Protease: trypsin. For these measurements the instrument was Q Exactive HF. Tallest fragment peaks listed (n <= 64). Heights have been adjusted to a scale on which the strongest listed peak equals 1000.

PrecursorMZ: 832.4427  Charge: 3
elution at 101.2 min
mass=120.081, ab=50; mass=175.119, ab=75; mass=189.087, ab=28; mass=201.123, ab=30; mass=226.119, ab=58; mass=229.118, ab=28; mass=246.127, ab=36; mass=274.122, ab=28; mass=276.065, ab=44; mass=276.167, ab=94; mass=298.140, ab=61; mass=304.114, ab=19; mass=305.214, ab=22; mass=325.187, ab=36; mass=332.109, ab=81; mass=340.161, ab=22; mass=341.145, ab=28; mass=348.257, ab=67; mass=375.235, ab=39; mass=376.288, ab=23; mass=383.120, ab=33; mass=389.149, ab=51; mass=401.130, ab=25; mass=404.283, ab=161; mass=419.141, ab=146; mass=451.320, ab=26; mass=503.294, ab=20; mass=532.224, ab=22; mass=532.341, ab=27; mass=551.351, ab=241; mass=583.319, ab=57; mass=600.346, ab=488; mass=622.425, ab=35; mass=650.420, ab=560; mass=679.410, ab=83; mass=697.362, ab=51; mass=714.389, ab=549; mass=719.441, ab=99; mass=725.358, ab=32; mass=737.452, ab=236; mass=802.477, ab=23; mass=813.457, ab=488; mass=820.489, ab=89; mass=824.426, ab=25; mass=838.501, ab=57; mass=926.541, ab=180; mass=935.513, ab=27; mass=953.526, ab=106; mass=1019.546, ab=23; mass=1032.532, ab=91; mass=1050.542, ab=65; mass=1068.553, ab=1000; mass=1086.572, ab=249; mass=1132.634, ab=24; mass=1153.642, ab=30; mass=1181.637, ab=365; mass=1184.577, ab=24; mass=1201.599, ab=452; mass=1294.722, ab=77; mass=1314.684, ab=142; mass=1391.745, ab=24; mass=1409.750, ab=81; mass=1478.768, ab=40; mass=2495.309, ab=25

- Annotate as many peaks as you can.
  120.081 [imm F] | 175.119 [y1] | 189.087 [int(ST)] | 201.123 [int(VT)] | 226.119 [int(PQ)] | 229.118 [int(DL)] | 246.127 [int(C[Carbamidomethyl]L-28)] | 274.122 [int(C[Carbamidomethyl]L)] | 276.065 [int(DC[Carbamidomethyl])] | 276.167 [y2] | 304.114 [int(STD)] | 305.214 [tag ion] | 325.187 [int(PQV)] | 332.109 [int(TDD)] | 340.161 [int(NPQ)] | 375.235 [y3] | 376.288 [a1] | 389.149 [int(LDC[Carbamidomethyl])] | 404.283 [b1] | 419.141 [int(STDD)] | 503.294 [y4] | 551.351 [b2] | 583.319 [y5-17] | 600.346 [y5] | 622.425 [a3] | 650.420 [b3] | 697.362 [y6-17] | 714.389 [y6] | 719.441 [b4-18] | 737.452 [b4] | 813.457 [y7] | 820.489 [b5-18] | 838.501 [b5] | 926.541 [y8] | 935.513 [b6-18] | 953.526 [b6] | 1050.542 [b7-18] | 1068.553 [b7] | 1086.572 [y9] | 1153.642 [a8] | 1181.637 [b8] | 1184.577 [y10-17] | 1201.599 [y10] | 1294.722 [b9] | 1314.684 [y11] | 1391.745 [b10-18] | 1409.750 [b10] | 2495.309 [precursor]

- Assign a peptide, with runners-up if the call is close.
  {"[TMTpro]-VFVSTDDLLDC[Carbamidomethyl]LVNPQVTR": 0.99}